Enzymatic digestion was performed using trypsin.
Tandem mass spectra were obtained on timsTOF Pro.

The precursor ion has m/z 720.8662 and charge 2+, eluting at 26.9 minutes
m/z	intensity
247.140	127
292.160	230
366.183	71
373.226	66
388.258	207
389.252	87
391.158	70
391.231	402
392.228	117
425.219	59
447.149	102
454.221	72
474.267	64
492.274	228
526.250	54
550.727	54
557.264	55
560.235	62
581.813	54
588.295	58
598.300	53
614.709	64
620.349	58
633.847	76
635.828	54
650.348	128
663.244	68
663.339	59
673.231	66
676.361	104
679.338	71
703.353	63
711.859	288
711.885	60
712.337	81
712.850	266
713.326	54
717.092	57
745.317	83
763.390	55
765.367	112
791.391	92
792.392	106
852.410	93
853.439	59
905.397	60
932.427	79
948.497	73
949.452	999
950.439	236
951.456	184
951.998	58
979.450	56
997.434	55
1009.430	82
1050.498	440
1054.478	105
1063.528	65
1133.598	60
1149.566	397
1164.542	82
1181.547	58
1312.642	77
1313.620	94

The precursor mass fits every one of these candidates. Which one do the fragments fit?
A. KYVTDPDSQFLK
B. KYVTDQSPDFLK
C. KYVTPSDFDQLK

The peptide is KYVTPSDFDQLK (C). b and y ions matched in the spectrum: 8 for A, 8 for B and 14 for C.

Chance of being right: 99%
Peaks accounted for:
b2: 292.160
b3-H2O: 373.226
y3: 388.258
internal FDQ: 391.158
b3: 391.231
b4-H2O: 474.267
b4: 492.274
y5: 650.348
b6: 676.361
parent-H2O 2+: 711.859
a7: 763.390
y6: 765.367
b7: 791.391
y7: 852.410
y8-NH3: 932.427
y8: 949.452
y9: 1050.498
y10: 1149.566
b10-NH3: 1164.542
b10: 1181.547
y11: 1312.642